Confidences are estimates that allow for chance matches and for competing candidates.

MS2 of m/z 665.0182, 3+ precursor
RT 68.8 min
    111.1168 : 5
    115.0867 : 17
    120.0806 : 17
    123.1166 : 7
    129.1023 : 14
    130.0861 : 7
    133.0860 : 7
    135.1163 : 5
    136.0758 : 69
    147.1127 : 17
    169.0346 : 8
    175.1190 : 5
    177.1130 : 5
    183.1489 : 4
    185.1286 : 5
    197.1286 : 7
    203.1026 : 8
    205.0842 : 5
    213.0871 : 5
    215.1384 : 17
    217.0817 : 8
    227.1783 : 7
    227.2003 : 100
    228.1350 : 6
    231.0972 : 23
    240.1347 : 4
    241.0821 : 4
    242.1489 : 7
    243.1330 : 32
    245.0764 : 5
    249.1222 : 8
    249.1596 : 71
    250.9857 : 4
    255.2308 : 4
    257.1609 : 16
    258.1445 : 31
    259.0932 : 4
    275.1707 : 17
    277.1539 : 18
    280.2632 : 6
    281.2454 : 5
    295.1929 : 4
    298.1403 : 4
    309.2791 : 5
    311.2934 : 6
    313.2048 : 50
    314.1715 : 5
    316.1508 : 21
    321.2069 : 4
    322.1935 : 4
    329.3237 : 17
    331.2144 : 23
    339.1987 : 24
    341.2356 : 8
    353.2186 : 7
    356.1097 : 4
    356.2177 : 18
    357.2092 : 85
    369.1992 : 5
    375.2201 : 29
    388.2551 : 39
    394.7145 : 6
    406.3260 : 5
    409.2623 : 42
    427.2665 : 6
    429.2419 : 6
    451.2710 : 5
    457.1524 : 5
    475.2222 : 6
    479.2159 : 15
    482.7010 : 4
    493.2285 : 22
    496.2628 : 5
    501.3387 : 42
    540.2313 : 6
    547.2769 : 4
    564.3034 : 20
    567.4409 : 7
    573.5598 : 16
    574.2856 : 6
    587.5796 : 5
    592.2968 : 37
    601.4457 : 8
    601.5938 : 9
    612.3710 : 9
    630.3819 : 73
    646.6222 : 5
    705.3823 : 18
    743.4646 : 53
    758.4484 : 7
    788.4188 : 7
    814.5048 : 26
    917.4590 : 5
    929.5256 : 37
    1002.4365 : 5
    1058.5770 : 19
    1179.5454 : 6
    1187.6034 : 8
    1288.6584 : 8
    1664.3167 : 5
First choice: YITDVLTEEDALEILQK, 0.99
PTMs: none; Molecular formula: C89H145N19O32; Mass error: +1.2 ppm; Intensity explained: 56%; Taxon: Homo sapiens; Precursor neutral mass: 1992.033 Da; Order not shown by the fragments: Y1-I2, T3-D4
Assigned peaks: y1-H2O = 129.1023, y1-NH3 = 130.0861, immonium Y = 136.0758, y1 = 147.1127, int AL = 185.1286, int IT-H2O = 197.1286, int TE-CO = 203.1026, int TE-H2O = 213.0871, int IT = 215.1384, int TD = 217.0817, int TE = 231.0972, int EE-H2O = 241.0821, int LQ = 242.1489, int LE = 243.1330, int ED = 245.0764, a2 = 249.1596, y2-H2O = 257.1609, y2-NH3 = 258.1445, int EE = 259.0932, y2 = 275.1707, b2 = 277.1539, int TDV-H2O = 298.1403, int ALE = 314.1715, int TDV = 316.1508, int LEI = 356.2177, y3 = 388.2551, b4-H2O = 475.2222, b4 = 493.2285, y4 = 501.3387, a5 = 564.3034, b5-H2O = 574.2856, b5 = 592.2968, y5-H2O = 612.3710, y5 = 630.3819, b6 = 705.3823, y6 = 743.4646, b7-H2O = 788.4188, y7 = 814.5048, b8-H2O = 917.4590, y8 = 929.5256, y9 = 1058.5770, b10 = 1179.5454, y10 = 1187.6034, y11 = 1288.6584

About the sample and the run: Sample source (organism): Homo sapiens. The protease here was trypsin. Fragmentation technique: HCD.